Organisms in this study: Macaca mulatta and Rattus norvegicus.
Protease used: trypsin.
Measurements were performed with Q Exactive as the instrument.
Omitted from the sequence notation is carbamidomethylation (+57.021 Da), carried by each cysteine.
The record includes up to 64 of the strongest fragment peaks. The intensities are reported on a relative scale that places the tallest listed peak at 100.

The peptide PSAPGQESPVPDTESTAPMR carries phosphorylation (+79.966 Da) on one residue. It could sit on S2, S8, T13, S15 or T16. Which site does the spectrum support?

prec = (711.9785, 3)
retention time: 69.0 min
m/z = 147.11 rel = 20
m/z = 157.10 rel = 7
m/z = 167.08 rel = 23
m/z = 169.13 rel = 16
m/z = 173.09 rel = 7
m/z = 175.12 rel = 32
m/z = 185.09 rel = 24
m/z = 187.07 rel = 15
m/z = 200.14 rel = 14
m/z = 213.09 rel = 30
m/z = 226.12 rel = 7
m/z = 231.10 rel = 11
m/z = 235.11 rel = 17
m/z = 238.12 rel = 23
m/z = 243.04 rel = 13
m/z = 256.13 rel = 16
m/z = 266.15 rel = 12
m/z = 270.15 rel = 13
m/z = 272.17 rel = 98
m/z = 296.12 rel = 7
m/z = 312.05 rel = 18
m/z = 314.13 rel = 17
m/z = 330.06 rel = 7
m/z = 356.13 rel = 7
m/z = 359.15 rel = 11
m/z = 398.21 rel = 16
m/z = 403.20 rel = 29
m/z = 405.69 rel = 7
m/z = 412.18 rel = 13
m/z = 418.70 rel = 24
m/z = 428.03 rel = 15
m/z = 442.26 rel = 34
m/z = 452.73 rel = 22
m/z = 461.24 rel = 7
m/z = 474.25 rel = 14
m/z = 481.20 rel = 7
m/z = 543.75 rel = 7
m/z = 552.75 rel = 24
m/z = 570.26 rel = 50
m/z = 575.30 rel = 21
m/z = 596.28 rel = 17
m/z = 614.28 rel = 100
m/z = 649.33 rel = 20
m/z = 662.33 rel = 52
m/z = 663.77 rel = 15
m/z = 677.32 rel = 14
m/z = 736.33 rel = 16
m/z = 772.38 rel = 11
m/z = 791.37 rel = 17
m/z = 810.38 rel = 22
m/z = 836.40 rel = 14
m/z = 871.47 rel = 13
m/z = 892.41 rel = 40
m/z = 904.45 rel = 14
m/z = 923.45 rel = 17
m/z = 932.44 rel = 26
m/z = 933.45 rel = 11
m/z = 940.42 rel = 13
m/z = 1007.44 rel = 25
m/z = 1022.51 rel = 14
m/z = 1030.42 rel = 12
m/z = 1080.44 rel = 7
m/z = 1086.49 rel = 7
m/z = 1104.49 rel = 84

A fit to y8 at 892.41, y9 at 1007.44 and y10 at 1104.49 is obtained with S8 and not with T13. Modification at S8 explains b2 at 185.09 and b3 at 256.13; modification at S2 does not. y6 at 662.33, y8 at 892.41 and y10 at 1104.49 can be explained by S8 but not by S15. The site is S8, that is, PSAPGQES[Phospho]PVPDTESTAPMR.

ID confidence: 0.98
Identified fragments: y1 +R 175.12, y3 +PM 403.20, y4 +A 474.25, y5 +T 575.30, y6 +S 662.33, y7 +E 791.37, y8 +T 892.41, y9 +D 1007.44, y10 +P 1104.49, y10++ 552.75, b2 +PS 185.09, b3 +A 256.13, b10 1030.42, y10-H2O 1086.49, y10-H2O++ 543.75, b2-H2O 167.08, b3-H2O 238.12, b8-H3PO4 736.33, b10-H3PO4 932.44, a2 157.10, APG internal 226.12, PDT-H2O internal 296.12, PDT internal 314.13, PGQE internal 412.18